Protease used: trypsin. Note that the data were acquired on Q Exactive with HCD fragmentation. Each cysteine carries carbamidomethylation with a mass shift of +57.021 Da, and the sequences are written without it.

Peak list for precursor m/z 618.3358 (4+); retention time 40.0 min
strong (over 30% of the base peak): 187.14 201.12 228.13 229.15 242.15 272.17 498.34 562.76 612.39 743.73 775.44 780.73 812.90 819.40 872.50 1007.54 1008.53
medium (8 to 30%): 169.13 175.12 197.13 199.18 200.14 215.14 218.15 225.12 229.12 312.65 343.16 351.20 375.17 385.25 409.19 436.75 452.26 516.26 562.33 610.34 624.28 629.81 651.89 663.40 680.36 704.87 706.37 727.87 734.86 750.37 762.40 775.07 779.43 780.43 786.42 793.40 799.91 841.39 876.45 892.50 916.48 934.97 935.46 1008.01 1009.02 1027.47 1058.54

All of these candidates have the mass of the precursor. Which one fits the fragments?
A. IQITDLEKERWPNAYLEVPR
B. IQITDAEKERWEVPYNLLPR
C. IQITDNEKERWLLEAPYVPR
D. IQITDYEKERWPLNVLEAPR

B - IQITDAEKERWEVPYNLLPR. Totals of matched b and y ions: 7 for A, 15 for B, 7 for C and 7 for D.

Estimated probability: 0.99
Peak assignments: 175.12 y1, 272.17 y2, 385.25 y3, 498.34 y4, 612.39 y5, 775.44 y6, 872.50 y7, 436.75 y7++, 786.42 y12++, 1008.01 y16++, 1058.54 y17++, 743.73 y18+++, 242.15 b2, 750.37 b12++, 799.91 b13++, 225.12 b2-NH3, 375.17 internal PYN